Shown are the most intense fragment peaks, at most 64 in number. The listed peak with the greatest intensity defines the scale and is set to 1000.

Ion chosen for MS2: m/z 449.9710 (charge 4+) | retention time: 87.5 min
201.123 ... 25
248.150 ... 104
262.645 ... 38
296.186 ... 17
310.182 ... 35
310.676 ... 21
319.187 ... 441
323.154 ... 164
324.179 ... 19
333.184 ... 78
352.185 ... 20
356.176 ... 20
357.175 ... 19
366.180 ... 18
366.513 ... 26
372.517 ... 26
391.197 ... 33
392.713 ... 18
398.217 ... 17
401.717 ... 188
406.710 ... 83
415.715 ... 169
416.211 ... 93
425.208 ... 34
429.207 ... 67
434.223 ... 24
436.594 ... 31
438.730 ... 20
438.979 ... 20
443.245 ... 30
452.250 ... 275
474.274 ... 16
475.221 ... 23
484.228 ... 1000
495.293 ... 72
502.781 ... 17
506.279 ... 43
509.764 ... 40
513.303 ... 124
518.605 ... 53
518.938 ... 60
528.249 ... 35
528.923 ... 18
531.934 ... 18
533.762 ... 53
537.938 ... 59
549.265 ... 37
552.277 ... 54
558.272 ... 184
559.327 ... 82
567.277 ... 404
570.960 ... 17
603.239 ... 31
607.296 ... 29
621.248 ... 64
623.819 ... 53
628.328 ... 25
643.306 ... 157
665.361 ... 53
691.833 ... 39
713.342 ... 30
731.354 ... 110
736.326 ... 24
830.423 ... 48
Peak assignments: [(323.154, "y(9)(3+)"), (356.176, "y(10)(3+)"), (357.175, "b(6)-H2O(2+)"), (366.180, "b(6)(2+)"), (398.217, "y(4)"), (406.710, "b(7)-H2O(2+)"), (415.715, "b(7)(2+)"), (475.221, "y(9)-H2O(2+)"), (484.228, "y(9)(2+)"), (528.249, "y(14)(3+)"), (533.762, "y(10)(2+)"), (607.296, "y(11)(2+)"), (713.342, "b(6)-H2O"), (731.354, "b(6)"), (830.423, "b(7)")]
Peptide: TIHMTFVPDEEVGGHK
Est. probability: 90%
Lower-ranked matches: none
Modifications: none; Chemical formula: C79H121N21O25S; Calculated mass: 1795.8563 Da; Precursor error: -0.8 ppm; Share of listed intensity explained: 35%; Bonds covered: 5 of 15; Organism: Mus musculus; Observed mass: 1795.855 Da; Stretches of unproven order: T1-I2, H3-T5, P8-V12, G13-K16

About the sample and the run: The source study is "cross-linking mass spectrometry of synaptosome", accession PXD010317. Organism of origin: Mus musculus. Recorded for this sample: run type: fraction series; strain: C57BL/6; material: hippocampus; extract: synaptosome fraction; treatment: DSSO cross-linking; fraction: SCX fraction 18. Proteolysis: trypsin. Acquired on LTQ Orbitrap Elite with CID.